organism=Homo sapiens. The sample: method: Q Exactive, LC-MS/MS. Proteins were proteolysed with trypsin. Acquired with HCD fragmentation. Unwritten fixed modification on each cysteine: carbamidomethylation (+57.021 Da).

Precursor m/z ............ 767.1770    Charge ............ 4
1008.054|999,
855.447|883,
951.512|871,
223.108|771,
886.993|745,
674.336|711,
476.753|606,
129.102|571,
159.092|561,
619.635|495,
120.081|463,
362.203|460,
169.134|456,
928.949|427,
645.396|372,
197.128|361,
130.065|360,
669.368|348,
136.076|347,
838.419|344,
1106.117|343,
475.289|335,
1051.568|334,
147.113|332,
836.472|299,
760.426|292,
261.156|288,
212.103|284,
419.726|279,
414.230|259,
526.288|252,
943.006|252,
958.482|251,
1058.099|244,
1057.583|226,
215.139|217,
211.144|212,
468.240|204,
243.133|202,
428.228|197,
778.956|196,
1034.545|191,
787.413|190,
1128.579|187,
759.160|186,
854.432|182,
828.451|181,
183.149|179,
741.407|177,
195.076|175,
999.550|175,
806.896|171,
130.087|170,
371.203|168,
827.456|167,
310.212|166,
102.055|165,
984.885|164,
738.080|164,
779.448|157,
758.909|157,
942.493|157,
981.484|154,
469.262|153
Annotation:
m/z 102.055: Imm-E
m/z 129.102: y1-H2O+
m/z 130.087: y1-NH3+
m/z 147.113: y1+
m/z 159.092: Imm-W
m/z 169.134: internal PV-CO
m/z 195.076: b2-NH3+
m/z 197.128: internal PV
m/z 212.103: b2+
m/z 215.139: internal LT
m/z 243.133: internal LE
m/z 261.156: y2+
m/z 310.212: internal PVL
m/z 362.203: y3+
m/z 428.228: b7++
m/z 468.240: b8-NH3++
m/z 475.289: y4+
m/z 476.753: b8++
m/z 526.288: b9++
m/z 645.396: y6+
m/z 669.368: b6+
m/z 741.407: internal PSTRLW
m/z 760.426: y7+
m/z 778.956: y14++
m/z 827.456: y15-H2O++
m/z 836.472: y15++
m/z 838.419: b7-NH3+
m/z 855.447: b7+
m/z 886.993: y16++
m/z 943.006: y17-NH3++
m/z 951.512: y17++
m/z 999.550: y18-NH3++
m/z 1008.054: y18++
m/z 1034.545: b9-NH3+
m/z 1051.568: b9+
m/z 1057.583: y19++
m/z 1106.117: y20++
Possible peptides:
#1 NPSTRLWPVLETDEVVRSLIDGILTNK 0.90
Theoretical neutral mass: 3064.6557 Da
Precursor mass error: +7.6 ppm
Share of listed intensity explained: 64%
Bond coverage: 15 of 26
Order not fixed by the main ion series: N1-P2, S3-L6, E14-I20, G22-I23